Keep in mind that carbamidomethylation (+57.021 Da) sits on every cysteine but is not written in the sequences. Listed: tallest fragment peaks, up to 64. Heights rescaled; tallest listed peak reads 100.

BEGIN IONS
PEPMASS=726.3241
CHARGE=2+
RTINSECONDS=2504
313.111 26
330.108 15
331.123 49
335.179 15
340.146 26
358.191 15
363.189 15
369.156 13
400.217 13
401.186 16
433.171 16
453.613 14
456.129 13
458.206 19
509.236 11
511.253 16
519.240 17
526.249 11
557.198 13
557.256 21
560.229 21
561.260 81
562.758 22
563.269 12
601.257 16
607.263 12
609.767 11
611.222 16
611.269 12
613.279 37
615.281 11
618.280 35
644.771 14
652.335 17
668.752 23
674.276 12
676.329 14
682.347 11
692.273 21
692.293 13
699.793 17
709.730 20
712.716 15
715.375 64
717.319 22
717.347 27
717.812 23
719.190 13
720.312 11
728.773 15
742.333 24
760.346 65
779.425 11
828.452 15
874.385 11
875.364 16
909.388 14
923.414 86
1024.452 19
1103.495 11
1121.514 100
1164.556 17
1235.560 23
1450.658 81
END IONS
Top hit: TDNPTYFSYDTK
Probability correct: 99%
Mods: none; Calculated monoisotopic mass: 1450.6252 Da; Protein: TonB-dependent transporter Oar-like beta-barrel domain-containing protein (Fjoh_3920, A5FCY5); Residues: 759-770; Neutral mass: 1450.634 Da; Stretches of unproven order: T1-D2, D10-K12
Fragment matches:
313.111 → b3-H2O
331.123 → b3
363.189 → y3
509.236 → PTYF internal
526.249 → y4
561.260 → y9^2
609.767 → y10-NH3^2
613.279 → y5
618.280 → y10^2
674.276 → b6-H2O
692.293 → b6
717.319 → precursor-H2O^2
717.812 → precursor-NH3^2
742.333 → y6-H2O
760.346 → y6
923.414 → y7
1024.452 → y8
1103.495 → y9-H2O
1121.514 → y9
1235.560 → y10

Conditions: The origin of the sample is Flavobacterium johnsoniae. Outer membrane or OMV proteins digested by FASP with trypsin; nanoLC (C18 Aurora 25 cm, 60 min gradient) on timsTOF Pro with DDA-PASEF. Recorded for this sample: medium: CYE medium. The protease here was trypsin. MS instrument: timsTOF Pro.